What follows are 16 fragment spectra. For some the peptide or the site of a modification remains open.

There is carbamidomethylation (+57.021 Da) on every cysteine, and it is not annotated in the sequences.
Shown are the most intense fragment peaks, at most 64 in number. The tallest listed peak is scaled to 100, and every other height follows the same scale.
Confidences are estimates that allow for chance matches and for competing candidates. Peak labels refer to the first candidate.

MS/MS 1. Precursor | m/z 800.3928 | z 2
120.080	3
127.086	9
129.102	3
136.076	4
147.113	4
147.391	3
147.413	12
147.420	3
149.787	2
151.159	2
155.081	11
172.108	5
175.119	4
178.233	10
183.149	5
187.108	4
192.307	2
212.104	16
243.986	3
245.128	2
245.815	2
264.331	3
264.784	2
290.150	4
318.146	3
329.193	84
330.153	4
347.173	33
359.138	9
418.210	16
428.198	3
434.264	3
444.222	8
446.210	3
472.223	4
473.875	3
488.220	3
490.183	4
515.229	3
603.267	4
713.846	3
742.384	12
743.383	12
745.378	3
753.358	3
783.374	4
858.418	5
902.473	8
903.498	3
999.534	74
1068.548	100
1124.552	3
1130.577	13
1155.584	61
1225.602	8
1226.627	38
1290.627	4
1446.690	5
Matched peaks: [(127.086, "a2"), (136.076, "immonium Y"), (155.081, "b2"), (175.119, "y1"), (212.104, "b3"), (318.146, "internal PGY"), (329.193, "y3"), (418.210, "a5"), (428.198, "b5-H2O"), (444.222, "y4"), (446.210, "b5"), (515.229, "b6-H2O"), (742.384, "y7"), (743.383, "b8"), (1225.602, "y12")]
Candidates:
1) GPGYASPLDALNN[Deamidated]GPR - 0.99
Calculated mass: 1598.7689 Da; Explained intensity: 30%; Source protein: Methanethiol oxidase (LOC113496966, A0A7E5VV14); Position in protein: 7-22; Protein's organism: Trichoplusia ni

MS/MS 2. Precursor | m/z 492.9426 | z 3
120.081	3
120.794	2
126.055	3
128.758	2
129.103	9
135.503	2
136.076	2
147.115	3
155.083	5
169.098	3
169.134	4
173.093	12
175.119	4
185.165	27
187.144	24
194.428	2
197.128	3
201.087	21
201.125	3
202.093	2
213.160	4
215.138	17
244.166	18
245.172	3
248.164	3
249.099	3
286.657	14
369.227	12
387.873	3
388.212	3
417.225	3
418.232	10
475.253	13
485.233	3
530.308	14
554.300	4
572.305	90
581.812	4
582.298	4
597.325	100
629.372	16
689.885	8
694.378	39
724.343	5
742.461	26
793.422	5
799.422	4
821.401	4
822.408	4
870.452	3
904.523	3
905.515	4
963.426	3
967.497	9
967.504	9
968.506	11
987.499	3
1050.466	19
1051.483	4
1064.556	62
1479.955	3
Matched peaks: [(129.103, "y1-H2O"), (147.115, "y1"), (169.098, "b3-H2O 2+"), (286.657, "y6 2+"), (418.232, "y4"), (475.253, "y5"), (554.300, "y6-H2O"), (572.305, "y6"), (597.325, "b5"), (694.378, "b6"), (904.523, "b8")]
Candidates:
1) KPEELPPIPGPSSK selected as M+1 - 0.90
Calculated mass: 1474.8031 Da; Explained intensity: 41%; Source protein: non-specific serine/threonine protein kinase (LOC113505114, A0A7E5WT24); Position in protein: 105-118; Protein's organism: Trichoplusia ni

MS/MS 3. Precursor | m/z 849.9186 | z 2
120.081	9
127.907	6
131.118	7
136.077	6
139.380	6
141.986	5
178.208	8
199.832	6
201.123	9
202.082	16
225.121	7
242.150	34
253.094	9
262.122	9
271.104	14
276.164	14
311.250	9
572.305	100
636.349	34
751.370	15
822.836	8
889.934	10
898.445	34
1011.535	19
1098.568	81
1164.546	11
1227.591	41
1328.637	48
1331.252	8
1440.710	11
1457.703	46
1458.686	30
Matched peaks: [(120.081, "immonium F"), (201.123, "internal SL"), (202.082, "internal SN"), (225.121, "b2-NH3"), (242.150, "b2"), (636.349, "y5"), (751.370, "y6"), (898.445, "y7"), (1011.535, "y8"), (1098.568, "y9"), (1227.591, "y10"), (1328.637, "y11"), (1457.703, "y12")]
Candidates:
1) LQETESLFN[Deamidated]SNLFR - 0.98
Calculated mass: 1697.8261 Da; Explained intensity: 59%; Source protein: Nucleolar protein 6 (LOC113493779, A0A7E5VH03); Position in protein: 56-69; Protein's organism: Trichoplusia ni

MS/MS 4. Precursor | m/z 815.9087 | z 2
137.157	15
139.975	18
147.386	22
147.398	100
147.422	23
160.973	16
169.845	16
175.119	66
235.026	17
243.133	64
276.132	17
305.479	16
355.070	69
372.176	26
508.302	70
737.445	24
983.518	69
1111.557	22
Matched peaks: [(175.119, "y1"), (243.133, "b2"), (372.176, "b3"), (508.302, "y4"), (737.445, "y6"), (983.518, "y8"), (1111.557, "y9")]
Candidates:
1) LEEFQMDTKPVHR selected as M+1 - 0.99
Calculated mass: 1628.7981 Da; Explained intensity: 51%; Source protein: Sodium/potassium-transporting ATPase subunit beta-2-like (LOC113500980, A0A7E5WAK8); Position in protein: 7-19; Protein's organism: Trichoplusia ni

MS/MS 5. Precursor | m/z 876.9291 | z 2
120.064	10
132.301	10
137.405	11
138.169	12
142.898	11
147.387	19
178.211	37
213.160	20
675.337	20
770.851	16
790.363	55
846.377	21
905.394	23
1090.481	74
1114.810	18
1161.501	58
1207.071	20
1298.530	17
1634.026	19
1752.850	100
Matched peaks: [(213.160, "b2"), (675.337, "y7"), (770.851, "y15 2+"), (790.363, "y8"), (905.394, "y9"), (1090.481, "y11"), (1161.501, "y12"), (1752.850, "precursor")]
Candidates:
1) VLLEHAGQN[Deamidated]DVSGAEGR - 0.90
Calculated mass: 1751.8438 Da; Explained intensity: 64%; Source protein: Protein bicaudal D isoform X1 (LOC113503376, A0A7E5WK65); Position in protein: 504-520; Protein's organism: Trichoplusia ni

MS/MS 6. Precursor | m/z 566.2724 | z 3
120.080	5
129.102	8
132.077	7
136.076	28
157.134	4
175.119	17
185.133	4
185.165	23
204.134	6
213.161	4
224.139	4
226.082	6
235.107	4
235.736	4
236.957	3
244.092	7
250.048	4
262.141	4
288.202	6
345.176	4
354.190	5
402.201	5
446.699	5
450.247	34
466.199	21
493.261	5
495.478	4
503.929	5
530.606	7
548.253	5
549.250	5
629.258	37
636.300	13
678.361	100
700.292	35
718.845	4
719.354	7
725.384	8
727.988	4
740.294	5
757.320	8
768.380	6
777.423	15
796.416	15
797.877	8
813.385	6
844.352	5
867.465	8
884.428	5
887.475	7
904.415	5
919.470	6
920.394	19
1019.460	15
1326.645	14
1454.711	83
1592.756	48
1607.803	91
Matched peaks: [(120.080, "immonium F"), (136.076, "immonium Y"), (175.119, "y1"), (185.165, "internal VL-CO"), (213.161, "internal VL"), (226.082, "b2-NH3"), (244.092, "internal QD"), (450.247, "y3"), (548.253, "y4-NH3"), (678.361, "y5"), (718.845, "y11-H2O 2+"), (719.354, "y11-NH3 2+"), (740.294, "b6-NH3"), (757.320, "b6"), (777.423, "y6"), (920.394, "b7"), (1019.460, "b8"), (1326.645, "y10"), (1454.711, "y11")]
Candidates:
1) NQQDRDYVLN[Deamidated]QFR - 0.98
Calculated mass: 1695.7965 Da; Explained intensity: 48%

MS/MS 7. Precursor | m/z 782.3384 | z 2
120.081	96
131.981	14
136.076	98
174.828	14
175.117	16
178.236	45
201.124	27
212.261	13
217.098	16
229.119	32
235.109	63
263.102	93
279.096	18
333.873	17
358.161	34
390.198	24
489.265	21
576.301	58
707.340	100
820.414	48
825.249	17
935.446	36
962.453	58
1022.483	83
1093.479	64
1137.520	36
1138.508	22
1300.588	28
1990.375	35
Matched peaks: [(120.081, "immonium F"), (136.076, "immonium Y"), (201.124, "internal DI-CO"), (229.119, "internal DI"), (235.109, "a2"), (263.102, "b2"), (279.096, "internal DY"), (390.198, "y3"), (489.265, "y4"), (576.301, "y5"), (707.340, "y6"), (820.414, "y7"), (935.446, "y8"), (1022.483, "y9"), (1137.520, "y10"), (1300.588, "y11")]
Candidates:
1) FDYDSDIMSVQDK selected as M+1 - 0.99
Calculated mass: 1561.6606 Da; Explained intensity: 70%; Source protein: Syntaxin-6 (LOC113503185, A0A7E5WJA7); Position in protein: 157-169; Protein's organism: Trichoplusia ni

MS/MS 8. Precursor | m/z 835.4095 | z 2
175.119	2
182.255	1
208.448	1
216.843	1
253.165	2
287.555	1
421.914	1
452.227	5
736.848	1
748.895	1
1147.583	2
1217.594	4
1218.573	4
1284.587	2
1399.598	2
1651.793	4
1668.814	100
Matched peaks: [(175.119, "y1"), (253.165, "b2-NH3"), (452.227, "y3"), (1217.594, "b10"), (1284.587, "y10"), (1668.814, "precursor")]
Candidates:
1) IRDQSINQFDNYR selected as M+1 - 0.90
Calculated mass: 1667.8016 Da; Explained intensity: 85%

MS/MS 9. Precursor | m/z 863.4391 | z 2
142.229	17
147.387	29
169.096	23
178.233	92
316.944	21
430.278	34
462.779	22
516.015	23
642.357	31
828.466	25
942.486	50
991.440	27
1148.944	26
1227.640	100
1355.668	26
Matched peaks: [(169.096, "b2"), (430.278, "y4"), (642.357, "y6"), (828.466, "y8"), (942.486, "y9"), (1227.640, "y12"), (1355.668, "y13")]
Candidates:
1) APTTQGDLNSVPN[Deamidated]AAIR - 0.90
Calculated mass: 1724.8693 Da; Explained intensity: 53%; Source protein: Collagen alpha-1(IV) chain (LOC113501211, A0A7E5WD26); Position in protein: 1761-1777; Protein's organism: Trichoplusia ni

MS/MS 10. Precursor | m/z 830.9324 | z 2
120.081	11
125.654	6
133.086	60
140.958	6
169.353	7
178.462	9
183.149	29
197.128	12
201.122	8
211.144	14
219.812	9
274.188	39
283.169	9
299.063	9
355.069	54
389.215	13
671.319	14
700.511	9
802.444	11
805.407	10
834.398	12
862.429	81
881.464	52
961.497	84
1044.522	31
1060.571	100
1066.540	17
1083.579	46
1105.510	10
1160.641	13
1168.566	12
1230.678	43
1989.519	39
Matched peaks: [(274.188, "y2"), (389.215, "y3"), (805.407, "y7"), (862.429, "y8"), (961.497, "y9"), (1060.571, "y10"), (1230.678, "y12")]
Candidates:
1) EGMIAVVVGSITN[Deamidated]DVR - 0.90
Calculated mass: 1659.8502 Da; Explained intensity: 42%; Source protein: Large ribosomal subunit protein eL18 (LOC113498215, A0A7E5W030); Position in protein: 601-616; Protein's organism: Trichoplusia ni

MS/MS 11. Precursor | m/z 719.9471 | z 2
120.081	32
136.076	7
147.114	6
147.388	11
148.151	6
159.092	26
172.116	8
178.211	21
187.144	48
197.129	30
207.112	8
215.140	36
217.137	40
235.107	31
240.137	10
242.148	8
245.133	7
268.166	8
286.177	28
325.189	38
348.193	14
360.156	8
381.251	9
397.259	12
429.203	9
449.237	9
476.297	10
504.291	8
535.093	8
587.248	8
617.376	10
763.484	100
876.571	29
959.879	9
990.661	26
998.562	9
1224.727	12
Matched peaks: [(136.076, "immonium Y"), (147.114, "y1"), (187.144, "a2"), (197.129, "b2-H2O"), (207.112, "internal AY-CO"), (215.140, "b2"), (235.107, "internal AY"), (268.166, "b3-H2O"), (286.177, "b3"), (348.193, "internal LAY"), (381.251, "internal LPAV"), (397.259, "y3"), (449.237, "b4"), (504.291, "internal PAVVH"), (617.376, "internal PAVVHI"), (763.484, "y7"), (876.571, "y8")]
Candidates:
1) TLAYLLPAVVHIK selected as M+1 - 0.99
Calculated mass: 1436.8755 Da; Explained intensity: 56%

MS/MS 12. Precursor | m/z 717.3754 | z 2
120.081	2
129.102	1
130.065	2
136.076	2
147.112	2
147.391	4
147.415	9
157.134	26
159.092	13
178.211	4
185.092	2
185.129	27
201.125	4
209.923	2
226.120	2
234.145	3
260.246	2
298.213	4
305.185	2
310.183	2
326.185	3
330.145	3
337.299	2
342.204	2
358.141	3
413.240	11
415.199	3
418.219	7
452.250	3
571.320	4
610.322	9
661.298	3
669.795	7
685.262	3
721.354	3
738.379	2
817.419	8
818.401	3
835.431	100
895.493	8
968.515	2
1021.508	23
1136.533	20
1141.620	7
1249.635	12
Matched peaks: [(120.081, "immonium F"), (129.102, "y1-H2O"), (147.112, "y1"), (157.134, "a2"), (159.092, "immonium W"), (185.129, "b2"), (226.120, "internal PQ"), (234.145, "y2"), (298.213, "b3"), (305.185, "y3"), (342.204, "internal LLD"), (413.240, "b4"), (415.199, "internal LDW"), (418.219, "y8 2+"), (452.250, "y4"), (610.322, "y6"), (721.354, "y7-NH3"), (738.379, "y7"), (817.419, "y8-H2O"), (818.401, "y8-NH3"), (835.431, "y8"), (1021.508, "y9"), (1136.533, "y10")]
Candidates:
1) ALLDWPQGTFASK - 0.99
Calculated mass: 1432.7351 Da; Explained intensity: 76%; Source protein: Electron transfer flavoprotein subunit beta (LOC113505026, A0A7E5WRD6); Position in protein: 138-150; Protein's organism: Trichoplusia ni

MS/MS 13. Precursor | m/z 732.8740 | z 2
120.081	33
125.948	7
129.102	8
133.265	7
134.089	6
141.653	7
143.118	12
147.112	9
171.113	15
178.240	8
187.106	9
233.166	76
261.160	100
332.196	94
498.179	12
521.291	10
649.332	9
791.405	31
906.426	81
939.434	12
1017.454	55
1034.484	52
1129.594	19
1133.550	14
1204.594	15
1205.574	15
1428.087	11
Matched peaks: [(120.081, "immonium F"), (129.102, "y1-H2O"), (143.118, "internal AV-CO"), (147.112, "y1"), (171.113, "internal AV"), (233.166, "a2"), (261.160, "b2"), (332.196, "b3"), (649.332, "y5"), (791.405, "y7"), (906.426, "y8"), (1017.454, "y9-NH3"), (1034.484, "y9"), (1133.550, "y10"), (1204.594, "y11")]
Candidates:
1) LFAVQN[Deamidated]AAEELMK - 0.99
Calculated mass: 1463.7330 Da; Explained intensity: 83%

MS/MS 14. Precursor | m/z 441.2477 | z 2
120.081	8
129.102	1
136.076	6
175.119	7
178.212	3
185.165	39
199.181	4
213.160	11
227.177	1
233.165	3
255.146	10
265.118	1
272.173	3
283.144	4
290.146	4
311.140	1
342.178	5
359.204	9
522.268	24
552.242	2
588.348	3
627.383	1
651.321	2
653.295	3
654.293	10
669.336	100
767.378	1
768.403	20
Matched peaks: [(120.081, "immonium F"), (136.076, "immonium Y"), (175.119, "y1"), (185.165, "a2"), (213.160, "b2"), (255.146, "y2-NH3"), (272.173, "y2"), (283.144, "internal FY-CO"), (311.140, "internal FY"), (342.178, "y3-NH3"), (359.204, "y3"), (522.268, "y4"), (651.321, "y5-H2O"), (669.336, "y5"), (768.403, "y6")]
Candidates:
1) IVFYSPR - 0.99
Calculated mass: 880.4807 Da; Explained intensity: 87%

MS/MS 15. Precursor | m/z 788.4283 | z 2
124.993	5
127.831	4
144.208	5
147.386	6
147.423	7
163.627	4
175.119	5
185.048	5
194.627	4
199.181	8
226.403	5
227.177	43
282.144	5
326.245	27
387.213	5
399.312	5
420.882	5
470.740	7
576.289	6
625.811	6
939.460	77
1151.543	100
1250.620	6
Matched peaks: [(175.119, "y1"), (199.181, "a2"), (227.177, "b2"), (326.245, "b3"), (625.811, "y11 2+"), (939.460, "y8"), (1151.543, "y10"), (1250.620, "y11")]
Candidates:
1) LIVVPDPQAQQPN[Deamidated]R - 0.65
2) LIVVPDPQAQ[Deamidated]QPNR - 0.10
3) LIVVPDPQ[Deamidated]AQQPNR - 0.05
4) LIVVPDPQAQQ[Deamidated]PNR - 0.05
Same sequence; the site is what is uncertain.

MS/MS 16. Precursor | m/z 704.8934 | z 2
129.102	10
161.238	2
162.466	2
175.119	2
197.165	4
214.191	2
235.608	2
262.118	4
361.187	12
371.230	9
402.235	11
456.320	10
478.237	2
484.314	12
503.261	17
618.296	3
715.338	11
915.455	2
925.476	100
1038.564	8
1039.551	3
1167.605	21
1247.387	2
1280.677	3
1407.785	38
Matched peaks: [(175.119, "y1"), (214.191, "a2"), (371.230, "b3"), (456.320, "a4"), (484.314, "b4"), (503.261, "y4"), (715.338, "y6"), (925.476, "y8"), (1038.564, "y9"), (1167.605, "y10"), (1280.677, "y11")]
Candidates:
1) KIEIPLPN[Deamidated]EQAR - 0.99
Calculated mass: 1407.7722 Da; Explained intensity: 67%

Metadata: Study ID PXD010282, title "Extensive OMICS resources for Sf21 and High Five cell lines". The study's record names Spodoptera frugiperda and Trichoplusia ni. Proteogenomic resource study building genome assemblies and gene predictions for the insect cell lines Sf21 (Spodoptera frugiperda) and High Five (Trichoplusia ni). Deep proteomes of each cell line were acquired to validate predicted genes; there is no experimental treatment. Proteins were proteolysed with trypsin. Peaks come from MaxQuant's processed lists, in which most multiply charged fragments are given as 1+.